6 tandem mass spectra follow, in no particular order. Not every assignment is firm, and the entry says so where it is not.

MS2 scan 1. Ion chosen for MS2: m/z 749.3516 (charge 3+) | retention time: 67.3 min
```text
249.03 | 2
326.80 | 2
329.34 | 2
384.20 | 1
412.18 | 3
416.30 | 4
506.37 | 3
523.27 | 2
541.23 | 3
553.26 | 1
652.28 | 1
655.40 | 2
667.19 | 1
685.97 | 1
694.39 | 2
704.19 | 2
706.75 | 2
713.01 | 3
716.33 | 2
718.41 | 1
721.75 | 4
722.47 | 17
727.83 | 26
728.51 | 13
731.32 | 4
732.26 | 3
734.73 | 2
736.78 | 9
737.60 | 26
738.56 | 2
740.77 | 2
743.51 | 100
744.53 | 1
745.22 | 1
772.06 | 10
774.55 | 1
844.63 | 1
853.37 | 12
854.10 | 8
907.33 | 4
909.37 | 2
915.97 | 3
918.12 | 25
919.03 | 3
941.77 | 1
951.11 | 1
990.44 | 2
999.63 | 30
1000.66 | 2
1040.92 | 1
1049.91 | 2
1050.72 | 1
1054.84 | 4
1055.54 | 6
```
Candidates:
1. M[Oxidation]TYEYASM[Oxidation]LLMLDVHSPGR: leaning
2. M[Oxidation]TYEYASMLLM[Oxidation]LDVHSPGR: doubtful
The site of the modification is ambiguous.
Fragment matches under the best match:
```text
249.03 | 2 b2+
326.80 | 2 y6++
329.34 | 2 unassigned
384.20 | 1 unassigned
412.18 | 3 b3+
416.30 | 4 y4+
506.37 | 3 y9++
523.27 | 2 b4-H2O+
541.23 | 3 b4+
553.26 | 1 unassigned
652.28 | 1 unassigned
655.40 | 2 unassigned
667.19 | 1 unassigned
685.97 | 1 unassigned
694.39 | 2 unassigned
704.19 | 2 b5+
706.75 | 2 unassigned
713.01 | 3 unassigned
716.33 | 2 unassigned
718.41 | 1 unassigned
721.75 | 4 unassigned
722.47 | 17 unassigned
727.83 | 26 y13-NH3++ or y13-H2O++
728.51 | 13 unassigned
731.32 | 4 b12-H2O++
732.26 | 3 unassigned
734.73 | 2 unassigned
736.78 | 9 y13++
737.60 | 26 unassigned
738.56 | 2 unassigned
740.77 | 2 unassigned
743.51 | 100 parent-H2O+++
744.53 | 1 unassigned
745.22 | 1 unassigned
772.06 | 10 y14++
774.55 | 1 unassigned
844.63 | 1 unassigned
853.37 | 12 y15++
854.10 | 8 unassigned
907.33 | 4 unassigned
909.37 | 2 unassigned
915.97 | 3 b15++
918.12 | 25 y16++
919.03 | 3 unassigned
941.77 | 1 unassigned
951.11 | 1 unassigned
990.44 | 2 unassigned
999.63 | 30 y17++
1000.66 | 2 unassigned
1040.92 | 1 unassigned
1049.91 | 2 unassigned
1050.72 | 1 unassigned
1054.84 | 4 unassigned
1055.54 | 6 unassigned
```

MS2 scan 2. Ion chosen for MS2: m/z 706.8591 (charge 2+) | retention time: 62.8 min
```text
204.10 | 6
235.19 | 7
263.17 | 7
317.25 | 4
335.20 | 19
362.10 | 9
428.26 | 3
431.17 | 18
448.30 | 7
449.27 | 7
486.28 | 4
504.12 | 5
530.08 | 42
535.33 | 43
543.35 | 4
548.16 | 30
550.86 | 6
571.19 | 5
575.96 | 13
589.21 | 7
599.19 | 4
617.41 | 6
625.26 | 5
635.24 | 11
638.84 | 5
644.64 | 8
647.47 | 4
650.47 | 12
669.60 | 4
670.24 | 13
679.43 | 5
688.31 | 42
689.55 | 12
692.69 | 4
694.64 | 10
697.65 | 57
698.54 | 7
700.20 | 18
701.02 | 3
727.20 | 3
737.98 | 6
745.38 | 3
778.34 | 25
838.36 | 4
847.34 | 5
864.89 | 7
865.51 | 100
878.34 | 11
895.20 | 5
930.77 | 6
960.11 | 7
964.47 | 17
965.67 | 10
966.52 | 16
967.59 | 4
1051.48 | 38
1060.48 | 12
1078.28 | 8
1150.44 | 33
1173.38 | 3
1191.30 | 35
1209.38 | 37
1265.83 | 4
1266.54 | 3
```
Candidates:
1. YVVSVSAGDSLMGK: confident
Fragment matches:
```text
204.10 | 6 y2+
235.19 | 7 a2+
263.17 | 7 b2+
317.25 | 4 y3-H2O+
335.20 | 19 y3+
362.10 | 9 b3+
428.26 | 3 unassigned
431.17 | 18 b4-H2O+ or y4-NH3+
448.30 | 7 y4+
449.27 | 7 unassigned
486.28 | 4 unassigned
504.12 | 5 unassigned
530.08 | 42 b5-H2O+
535.33 | 43 y5+
543.35 | 4 unassigned
548.16 | 30 b5+
550.86 | 6 unassigned
571.19 | 5 unassigned
575.96 | 13 y12++
589.21 | 7 unassigned
599.19 | 4 unassigned
617.41 | 6 b6-H2O+
625.26 | 5 y13++
635.24 | 11 b6+
638.84 | 5 unassigned
644.64 | 8 unassigned
647.47 | 4 unassigned
650.47 | 12 y6+
669.60 | 4 unassigned
670.24 | 13 unassigned
679.43 | 5 unassigned
688.31 | 42 b7-H2O+
689.55 | 12 unassigned
692.69 | 4 unassigned
694.64 | 10 unassigned
697.65 | 57 parent-H2O++
698.54 | 7 unassigned
700.20 | 18 unassigned
701.02 | 3 unassigned
727.20 | 3 unassigned
737.98 | 6 unassigned
745.38 | 3 b8-H2O+
778.34 | 25 y8+
838.36 | 4 unassigned
847.34 | 5 y9-H2O+
864.89 | 7 unassigned
865.51 | 100 y9+
878.34 | 11 b9+
895.20 | 5 unassigned
930.77 | 6 unassigned
960.11 | 7 unassigned
964.47 | 17 y10+
965.67 | 10 y10+ M+1
966.52 | 16 unassigned
967.59 | 4 unassigned
1051.48 | 38 y11+
1060.48 | 12 b11-H2O+
1078.28 | 8 unassigned
1150.44 | 33 y12+
1173.38 | 3 unassigned
1191.30 | 35 unassigned
1209.38 | 37 b12+
1265.83 | 4 unassigned
1266.54 | 3 b13+
```

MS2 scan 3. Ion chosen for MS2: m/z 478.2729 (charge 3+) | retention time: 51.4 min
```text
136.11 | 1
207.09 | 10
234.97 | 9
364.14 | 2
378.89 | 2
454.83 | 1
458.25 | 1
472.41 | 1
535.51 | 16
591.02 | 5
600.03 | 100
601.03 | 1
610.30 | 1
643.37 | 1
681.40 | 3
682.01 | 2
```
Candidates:
1. AYELSLLGKPVDK: confident
Fragment matches:
```text
136.11 | 1 unassigned
207.09 | 10 a2+
234.97 | 9 b2+
364.14 | 2 unassigned
378.89 | 2 unassigned
454.83 | 1 unassigned
458.25 | 1 unassigned
472.41 | 1 unassigned
535.51 | 16 y10++
591.02 | 5 y11-H2O++
600.03 | 100 y11++
601.03 | 1 unassigned
610.30 | 1 unassigned
643.37 | 1 y6+
681.40 | 3 y12++
682.01 | 2 unassigned
```

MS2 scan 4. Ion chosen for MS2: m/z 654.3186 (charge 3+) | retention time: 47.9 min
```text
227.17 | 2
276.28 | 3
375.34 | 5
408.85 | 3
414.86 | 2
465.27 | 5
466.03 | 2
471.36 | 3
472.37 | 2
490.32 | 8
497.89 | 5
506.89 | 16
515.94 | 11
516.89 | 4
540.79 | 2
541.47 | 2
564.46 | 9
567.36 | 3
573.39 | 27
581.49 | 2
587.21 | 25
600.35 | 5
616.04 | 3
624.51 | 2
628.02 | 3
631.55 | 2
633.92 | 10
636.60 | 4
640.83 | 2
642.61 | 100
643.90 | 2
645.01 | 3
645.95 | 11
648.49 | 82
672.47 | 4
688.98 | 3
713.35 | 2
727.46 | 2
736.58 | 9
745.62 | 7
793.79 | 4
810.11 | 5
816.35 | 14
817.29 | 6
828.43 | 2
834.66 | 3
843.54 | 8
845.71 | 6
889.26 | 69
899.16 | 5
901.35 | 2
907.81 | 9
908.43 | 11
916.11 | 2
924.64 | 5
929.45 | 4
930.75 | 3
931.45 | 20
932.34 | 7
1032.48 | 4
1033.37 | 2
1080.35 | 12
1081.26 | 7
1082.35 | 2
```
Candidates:
1. KIASAELDTTDYYDVEK: confident
Fragment matches:
```text
227.17 | 2 unassigned
276.28 | 3 y2+
375.34 | 5 y3+
408.85 | 3 unassigned
414.86 | 2 unassigned
465.27 | 5 b9++
466.03 | 2 unassigned
471.36 | 3 b5+
472.37 | 2 unassigned
490.32 | 8 y4+
497.89 | 5 unassigned
506.89 | 16 b10-H2O++
515.94 | 11 b10++
516.89 | 4 unassigned
540.79 | 2 unassigned
541.47 | 2 unassigned
564.46 | 9 b11-H2O++
567.36 | 3 y9++
573.39 | 27 b11++
581.49 | 2 unassigned
587.21 | 25 unassigned
600.35 | 5 b6+
616.04 | 3 unassigned
624.51 | 2 unassigned
628.02 | 3 unassigned
631.55 | 2 unassigned
633.92 | 10 unassigned
636.60 | 4 unassigned
640.83 | 2 unassigned
642.61 | 100 unassigned
643.90 | 2 unassigned
645.01 | 3 unassigned
645.95 | 11 b12-H2O++
648.49 | 82 parent-H2O+++
672.47 | 4 unassigned
688.98 | 3 unassigned
713.35 | 2 b7+
727.46 | 2 unassigned
736.58 | 9 b13++
745.62 | 7 unassigned
793.79 | 4 unassigned
810.11 | 5 unassigned
816.35 | 14 y6+
817.29 | 6 y6+ M+1
828.43 | 2 b8+
834.66 | 3 unassigned
843.54 | 8 b15++
845.71 | 6 unassigned
889.26 | 69 unassigned
899.16 | 5 unassigned
901.35 | 2 unassigned
907.81 | 9 b16++ or y16-H2O++
908.43 | 11 unassigned
916.11 | 2 unassigned
924.64 | 5 unassigned
929.45 | 4 b9+
930.75 | 3 unassigned
931.45 | 20 y7+
932.34 | 7 y7+ M+1
1032.48 | 4 y8+
1033.37 | 2 y8+ M+1
1080.35 | 12 unassigned
1081.26 | 7 unassigned
1082.35 | 2 unassigned
```

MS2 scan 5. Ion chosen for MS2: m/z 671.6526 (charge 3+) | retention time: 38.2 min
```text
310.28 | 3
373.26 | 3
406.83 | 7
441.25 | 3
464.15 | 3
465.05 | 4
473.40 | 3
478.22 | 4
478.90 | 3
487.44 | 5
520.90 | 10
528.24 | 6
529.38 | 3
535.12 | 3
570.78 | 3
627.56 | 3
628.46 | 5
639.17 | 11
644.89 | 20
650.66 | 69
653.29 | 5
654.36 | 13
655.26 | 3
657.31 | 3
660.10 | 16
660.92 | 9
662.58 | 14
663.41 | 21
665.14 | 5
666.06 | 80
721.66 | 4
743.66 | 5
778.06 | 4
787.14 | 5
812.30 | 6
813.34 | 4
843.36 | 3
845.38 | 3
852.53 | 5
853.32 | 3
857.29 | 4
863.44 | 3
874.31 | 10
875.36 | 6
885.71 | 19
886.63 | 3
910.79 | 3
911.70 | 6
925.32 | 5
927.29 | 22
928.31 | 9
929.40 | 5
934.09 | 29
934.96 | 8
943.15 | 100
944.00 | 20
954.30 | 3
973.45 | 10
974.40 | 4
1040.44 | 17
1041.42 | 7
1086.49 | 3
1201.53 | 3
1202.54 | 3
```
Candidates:
1. KDGGTLTSNVIDM[Oxidation]HSMYK: confident
Fragment matches:
```text
310.28 | 3 y2+
373.26 | 3 unassigned
406.83 | 7 unassigned
441.25 | 3 unassigned
464.15 | 3 y7++
465.05 | 4 unassigned
473.40 | 3 unassigned
478.22 | 4 unassigned
478.90 | 3 unassigned
487.44 | 5 unassigned
520.90 | 10 y8++
528.24 | 6 y4+
529.38 | 3 y4+ M+1
535.12 | 3 unassigned
570.78 | 3 unassigned
627.56 | 3 unassigned
628.46 | 5 unassigned
639.17 | 11 unassigned
644.89 | 20 unassigned
650.66 | 69 unassigned
653.29 | 5 unassigned
654.36 | 13 unassigned
655.26 | 3 unassigned
657.31 | 3 unassigned
660.10 | 16 unassigned
660.92 | 9 unassigned
662.58 | 14 unassigned
663.41 | 21 unassigned
665.14 | 5 unassigned
666.06 | 80 unassigned
721.66 | 4 unassigned
743.66 | 5 unassigned
778.06 | 4 unassigned
787.14 | 5 unassigned
812.30 | 6 y6+
813.34 | 4 unassigned
843.36 | 3 unassigned
845.38 | 3 unassigned
852.53 | 5 b16++
853.32 | 3 unassigned
857.29 | 4 unassigned
863.44 | 3 unassigned
874.31 | 10 b9+
875.36 | 6 b9+ M+1
885.71 | 19 y16++
886.63 | 3 unassigned
910.79 | 3 unassigned
911.70 | 6 unassigned
925.32 | 5 unassigned
927.29 | 22 y7+
928.31 | 9 y7+ M+1
929.40 | 5 unassigned
934.09 | 29 b17++ or y17-H2O++
934.96 | 8 unassigned
943.15 | 100 y17++
944.00 | 20 unassigned
954.30 | 3 unassigned
973.45 | 10 b10+
974.40 | 4 b10+ M+1
1040.44 | 17 y8+
1041.42 | 7 y8+ M+1
1086.49 | 3 b11+
1201.53 | 3 b12+
1202.54 | 3 b12+ M+1
```

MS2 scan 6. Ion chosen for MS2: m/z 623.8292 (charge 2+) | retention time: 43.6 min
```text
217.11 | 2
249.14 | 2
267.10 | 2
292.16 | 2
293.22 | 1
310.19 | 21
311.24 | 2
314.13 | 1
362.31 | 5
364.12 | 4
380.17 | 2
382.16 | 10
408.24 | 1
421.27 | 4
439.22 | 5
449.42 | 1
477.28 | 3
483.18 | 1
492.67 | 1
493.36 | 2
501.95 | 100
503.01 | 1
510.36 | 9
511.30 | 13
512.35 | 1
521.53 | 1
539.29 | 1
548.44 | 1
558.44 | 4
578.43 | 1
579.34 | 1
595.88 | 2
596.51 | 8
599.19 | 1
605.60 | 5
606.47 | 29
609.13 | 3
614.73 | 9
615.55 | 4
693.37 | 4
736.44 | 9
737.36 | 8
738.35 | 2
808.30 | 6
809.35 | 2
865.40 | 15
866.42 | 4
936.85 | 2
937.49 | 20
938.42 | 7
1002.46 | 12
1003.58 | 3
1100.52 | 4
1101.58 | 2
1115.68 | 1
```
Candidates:
1. MIHEIIAEYK: confident
Fragment matches:
```text
217.11 | 2 unassigned
249.14 | 2 unassigned
267.10 | 2 unassigned
292.16 | 2 y2-H2O+
293.22 | 1 unassigned
310.19 | 21 y2+
311.24 | 2 unassigned
314.13 | 1 unassigned
362.31 | 5 unassigned
364.12 | 4 b3-H2O+
380.17 | 2 unassigned
382.16 | 10 b3+
408.24 | 1 unassigned
421.27 | 4 y3-H2O+
439.22 | 5 y3+
449.42 | 1 unassigned
477.28 | 3 unassigned
483.18 | 1 unassigned
492.67 | 1 unassigned
493.36 | 2 unassigned
501.95 | 100 y8++
503.01 | 1 unassigned
510.36 | 9 y4+
511.30 | 13 b4+
512.35 | 1 b4+ M+1
521.53 | 1 unassigned
539.29 | 1 unassigned
548.44 | 1 unassigned
558.44 | 4 y9++
578.43 | 1 unassigned
579.34 | 1 unassigned
595.88 | 2 unassigned
596.51 | 8 unassigned
599.19 | 1 unassigned
605.60 | 5 unassigned
606.47 | 29 unassigned
609.13 | 3 unassigned
614.73 | 9 parent-H2O++
615.55 | 4 unassigned
693.37 | 4 unassigned
736.44 | 9 y6+
737.36 | 8 b6+
738.35 | 2 b6+ M+1
808.30 | 6 b7+
809.35 | 2 b7+ M+1
865.40 | 15 y7+
866.42 | 4 y7+ M+1
936.85 | 2 unassigned
937.49 | 20 b8+
938.42 | 7 b8+ M+1
1002.46 | 12 y8+
1003.58 | 3 y8+ M+1
1100.52 | 4 b9+
1101.58 | 2 b9+ M+1
1115.68 | 1 unassigned
```

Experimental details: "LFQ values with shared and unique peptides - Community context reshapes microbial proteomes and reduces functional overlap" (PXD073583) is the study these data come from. Experimental condition: medium: YCFA medium. Protease: trypsin. Fragment ions were generated by CID. Fragments were measured at unit resolution, so match them within 0.5 m/z.